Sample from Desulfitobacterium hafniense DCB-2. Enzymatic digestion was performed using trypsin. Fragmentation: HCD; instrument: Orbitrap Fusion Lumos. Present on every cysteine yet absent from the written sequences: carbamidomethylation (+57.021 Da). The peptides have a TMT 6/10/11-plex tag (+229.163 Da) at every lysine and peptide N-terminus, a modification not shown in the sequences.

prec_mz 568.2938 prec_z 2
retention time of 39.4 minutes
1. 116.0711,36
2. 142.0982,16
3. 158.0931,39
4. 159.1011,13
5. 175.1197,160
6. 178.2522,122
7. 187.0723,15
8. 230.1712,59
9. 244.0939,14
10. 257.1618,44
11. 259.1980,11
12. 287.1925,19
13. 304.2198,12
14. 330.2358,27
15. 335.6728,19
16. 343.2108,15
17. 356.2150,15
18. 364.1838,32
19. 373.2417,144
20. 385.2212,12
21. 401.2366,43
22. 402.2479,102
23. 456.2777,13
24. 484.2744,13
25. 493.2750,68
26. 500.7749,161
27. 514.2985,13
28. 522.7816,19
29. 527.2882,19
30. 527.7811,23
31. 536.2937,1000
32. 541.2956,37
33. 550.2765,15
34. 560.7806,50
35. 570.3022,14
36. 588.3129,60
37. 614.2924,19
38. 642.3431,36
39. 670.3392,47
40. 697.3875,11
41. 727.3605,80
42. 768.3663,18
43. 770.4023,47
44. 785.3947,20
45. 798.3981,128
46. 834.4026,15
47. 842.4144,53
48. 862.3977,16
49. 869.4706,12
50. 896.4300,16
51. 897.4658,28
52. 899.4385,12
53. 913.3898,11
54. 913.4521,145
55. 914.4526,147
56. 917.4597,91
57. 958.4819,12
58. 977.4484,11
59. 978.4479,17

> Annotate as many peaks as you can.
175.1197 (y1); 402.2479 (y4); 588.3129 (y6); 287.1925 (b1); 401.2366 (b2); 862.3977 (b7); 158.0931 (y1-17); 257.1618 (y2-17); 385.2212 (y4-17); 570.3022 (y6-18); 785.3947 (y8-64); 484.2744 (b3-64); 541.2956 (b4-64); 670.3392 (b5-64); 727.3605 (b6-64); 798.3981 (b7-64); 897.4658 (b8-64); 259.1980 (a1); 373.2417 (a2); 834.4026 (a7); 536.2937 (precursor-64^2+); 230.1712 (whole tag)

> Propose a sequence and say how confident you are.
GNM[Oxidation]GEGAVR (confidence 0.99)

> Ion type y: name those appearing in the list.
y1, y4 and y6.

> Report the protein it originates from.
Dinitrogenase iron-molybdenum cofactor biosynthesis protein (Dhaf_0222, B8G0M1), residues 67 to 75.

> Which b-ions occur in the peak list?
b1, b2 and b7.

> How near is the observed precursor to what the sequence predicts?
From the calculated m/z, 568.2900, an error of +6.7 ppm follows.